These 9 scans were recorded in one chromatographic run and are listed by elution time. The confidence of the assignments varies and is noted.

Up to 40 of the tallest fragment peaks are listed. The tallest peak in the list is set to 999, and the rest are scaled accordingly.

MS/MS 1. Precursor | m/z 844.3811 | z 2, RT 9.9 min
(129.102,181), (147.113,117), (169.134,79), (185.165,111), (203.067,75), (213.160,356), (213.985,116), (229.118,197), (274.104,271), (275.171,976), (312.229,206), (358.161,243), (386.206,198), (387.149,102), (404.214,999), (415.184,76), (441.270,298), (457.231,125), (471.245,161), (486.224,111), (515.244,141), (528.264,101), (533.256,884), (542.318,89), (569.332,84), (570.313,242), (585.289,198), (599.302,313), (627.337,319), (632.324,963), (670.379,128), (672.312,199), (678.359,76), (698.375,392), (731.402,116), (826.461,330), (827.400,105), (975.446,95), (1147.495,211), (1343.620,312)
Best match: SDAAPVGDASDRPATSNG
Certainty: 90%
Other candidates: -
Elemental formula: C66H106N22O30
Fragment annotation:
1343.620	y14
274.104	b3
1147.495	y12
672.312	y14++
975.446	y10
203.067	b2

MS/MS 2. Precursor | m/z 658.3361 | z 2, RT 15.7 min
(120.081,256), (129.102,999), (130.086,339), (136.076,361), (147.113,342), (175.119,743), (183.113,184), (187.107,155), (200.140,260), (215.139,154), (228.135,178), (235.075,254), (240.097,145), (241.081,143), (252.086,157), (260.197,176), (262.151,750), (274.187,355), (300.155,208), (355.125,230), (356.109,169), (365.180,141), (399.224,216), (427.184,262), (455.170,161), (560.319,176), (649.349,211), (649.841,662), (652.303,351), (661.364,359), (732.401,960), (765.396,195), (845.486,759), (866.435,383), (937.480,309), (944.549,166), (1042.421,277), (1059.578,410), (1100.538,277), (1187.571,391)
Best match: KSYATIFAGDSR
Certainty: 99%
Other candidates: -
Elemental formula: C58H90N16O19
Fragment annotation:
262.151	y2
175.119	y1
1187.571	y11
866.435	y8
136.076	Imm-Y
652.303	y6
937.480	y9
1100.538	y10
120.081	Imm-F
765.396	y7

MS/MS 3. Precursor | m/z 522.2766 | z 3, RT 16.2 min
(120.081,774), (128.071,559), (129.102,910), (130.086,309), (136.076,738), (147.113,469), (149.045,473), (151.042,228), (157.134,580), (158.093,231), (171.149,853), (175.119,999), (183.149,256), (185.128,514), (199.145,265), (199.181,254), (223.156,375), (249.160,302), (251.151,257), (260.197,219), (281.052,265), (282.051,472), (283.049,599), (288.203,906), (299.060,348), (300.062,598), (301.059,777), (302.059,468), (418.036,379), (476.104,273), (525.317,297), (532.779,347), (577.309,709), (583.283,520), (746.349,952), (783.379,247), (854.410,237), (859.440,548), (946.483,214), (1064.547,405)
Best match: HLIGTTLDHPFTGR
Certainty: 60%
Other candidates: KKYPEGNSSWQIK (10%)
The evidence is split between these peptides.
Fragment annotation, assuming the first:
175.119	y1
120.081	Imm-F
577.309	y5
223.156	a2
251.151	b2
158.093	y1-NH3

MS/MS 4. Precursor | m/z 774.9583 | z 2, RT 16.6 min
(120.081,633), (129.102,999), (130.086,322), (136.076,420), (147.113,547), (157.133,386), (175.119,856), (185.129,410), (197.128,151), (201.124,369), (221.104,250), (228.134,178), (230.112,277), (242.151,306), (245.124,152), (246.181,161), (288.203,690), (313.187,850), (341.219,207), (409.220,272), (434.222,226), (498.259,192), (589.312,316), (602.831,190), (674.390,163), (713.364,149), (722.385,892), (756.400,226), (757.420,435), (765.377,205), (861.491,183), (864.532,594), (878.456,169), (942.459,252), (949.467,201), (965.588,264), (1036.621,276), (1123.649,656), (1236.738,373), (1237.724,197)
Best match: ALQLSATPAHTVIVK
Certainty: 99%
Other candidates: -
Elemental formula: C70H121N19O20
Fragment annotation:
129.102	y1-H2O
313.187	b3
1123.649	y11
864.532	y8
147.113	y1
185.129	b2
157.133	a2
1236.738	y12
130.086	y1-NH3
1036.621	y10
409.220	int(AHTV)
965.588	y9
674.390	y13-NH3++
246.181	y2

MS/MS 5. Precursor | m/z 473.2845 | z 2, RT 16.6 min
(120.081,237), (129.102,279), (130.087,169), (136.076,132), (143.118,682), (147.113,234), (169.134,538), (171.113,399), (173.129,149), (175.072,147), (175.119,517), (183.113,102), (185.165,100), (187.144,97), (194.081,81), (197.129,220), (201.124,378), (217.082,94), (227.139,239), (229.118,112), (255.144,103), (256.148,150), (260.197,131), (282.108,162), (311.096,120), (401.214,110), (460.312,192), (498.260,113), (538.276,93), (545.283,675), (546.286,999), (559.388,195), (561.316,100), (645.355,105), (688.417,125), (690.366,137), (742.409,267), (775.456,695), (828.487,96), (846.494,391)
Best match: VASEVSLLK
Certainty: 99%
Other candidates: -
Elemental formula: C42H76N10O14
Fragment annotation:
775.456	y7
143.118	a2
171.113	b2
846.494	y8
129.102	y1-H2O
147.113	y1
460.312	y4
130.087	y1-NH3
260.197	y2
688.417	y6
828.487	y8-H2O

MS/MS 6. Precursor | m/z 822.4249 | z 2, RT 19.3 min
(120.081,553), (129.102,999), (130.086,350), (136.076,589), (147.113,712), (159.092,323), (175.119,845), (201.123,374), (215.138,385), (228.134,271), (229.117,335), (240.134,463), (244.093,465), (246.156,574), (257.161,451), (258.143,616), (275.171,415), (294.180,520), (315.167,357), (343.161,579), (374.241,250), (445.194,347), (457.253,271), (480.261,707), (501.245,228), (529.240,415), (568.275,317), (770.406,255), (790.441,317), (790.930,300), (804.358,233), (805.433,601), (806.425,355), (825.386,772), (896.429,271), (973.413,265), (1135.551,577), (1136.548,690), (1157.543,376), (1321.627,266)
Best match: M(+15.99)NLNHFEAIALVQK
Certainty: 90%
Other candidates: -
Elemental formula: C73H118N20O21S
Fragment annotation:
129.102	y1-H2O
147.113	y1
258.143	y2-NH3
120.081	Imm-F
257.161	y2-H2O
275.171	y2
1157.543	b10
130.086	y1-NH3
973.413	b8
374.241	y3

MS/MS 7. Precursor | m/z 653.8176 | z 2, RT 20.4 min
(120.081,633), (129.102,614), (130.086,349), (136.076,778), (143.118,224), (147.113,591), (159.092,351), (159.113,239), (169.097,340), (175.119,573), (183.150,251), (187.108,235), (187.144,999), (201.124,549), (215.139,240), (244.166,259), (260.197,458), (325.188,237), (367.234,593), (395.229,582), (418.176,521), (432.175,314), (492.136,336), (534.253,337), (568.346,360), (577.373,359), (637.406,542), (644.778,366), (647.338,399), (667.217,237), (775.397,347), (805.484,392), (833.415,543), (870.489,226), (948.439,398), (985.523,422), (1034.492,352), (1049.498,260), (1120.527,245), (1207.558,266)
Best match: VSATDWLTEER
Certainty: 99%
Other candidates: -
Elemental formula: C56H87N15O21
Fragment annotation:
175.119	y1
833.415	y6
647.338	y5
948.439	y7
159.092	Imm-W
169.097	b2-H2O
534.253	y4
1207.558	y10
1049.498	y8
1120.527	y9
159.113	a2
187.108	b2

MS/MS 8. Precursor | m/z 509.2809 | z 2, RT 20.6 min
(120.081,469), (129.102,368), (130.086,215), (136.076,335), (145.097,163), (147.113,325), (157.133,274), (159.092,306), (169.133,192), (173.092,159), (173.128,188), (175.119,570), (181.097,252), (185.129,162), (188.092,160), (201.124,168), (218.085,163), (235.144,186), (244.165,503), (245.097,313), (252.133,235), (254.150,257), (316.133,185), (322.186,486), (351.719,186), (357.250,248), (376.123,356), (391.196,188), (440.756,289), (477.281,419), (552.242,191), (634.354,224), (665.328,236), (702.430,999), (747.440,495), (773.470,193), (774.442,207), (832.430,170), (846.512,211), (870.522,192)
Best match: M(+15.99)PAPFGLIR
Certainty: 99%
Other candidates: -
Elemental formula: C47H76N12O11S
Fragment annotation:
702.430	y6
175.119	y1
120.081	Imm-F
477.281	prec-CH4SO++
245.097	b2
181.097	b2-CH4SO
252.133	b3-CH4SO
773.470	y7
870.522	y8
351.719	y6++
316.133	b3
Another precursor seems to contribute: ATVLNYLPK, charge 2, m/z 509.80; its peaks: y1 147.113, b2 173.092, y2 244.165, y3 357.250, y5 634.354, y6 747.440, y7 846.512

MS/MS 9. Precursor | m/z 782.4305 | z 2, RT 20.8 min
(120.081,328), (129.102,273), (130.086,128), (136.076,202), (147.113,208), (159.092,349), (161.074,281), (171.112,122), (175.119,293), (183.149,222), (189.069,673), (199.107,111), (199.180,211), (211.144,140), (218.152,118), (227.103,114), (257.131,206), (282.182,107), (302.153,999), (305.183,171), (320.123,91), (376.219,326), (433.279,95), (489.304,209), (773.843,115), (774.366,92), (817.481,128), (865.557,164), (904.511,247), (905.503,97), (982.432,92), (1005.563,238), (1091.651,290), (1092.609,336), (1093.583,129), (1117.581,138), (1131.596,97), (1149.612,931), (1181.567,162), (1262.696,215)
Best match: GMLLGSTSNTLIASAK
Certainty: 90%
Other candidates: -
Elemental formula: C66H118N18O23S
Fragment annotation:
302.153	b3
1149.612	y12
189.069	b2
376.219	y4
161.074	a2
129.102	y1-H2O
904.511	y9
1005.563	y10
1262.696	y13
489.304	y5
147.113	y1
305.183	y3
130.086	y1-NH3
817.481	y8
171.112	int(LG)
218.152	y2
1131.596	y12-H2O

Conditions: Cleaved with trypsin. Acquired on Q Exactive HF with HCD.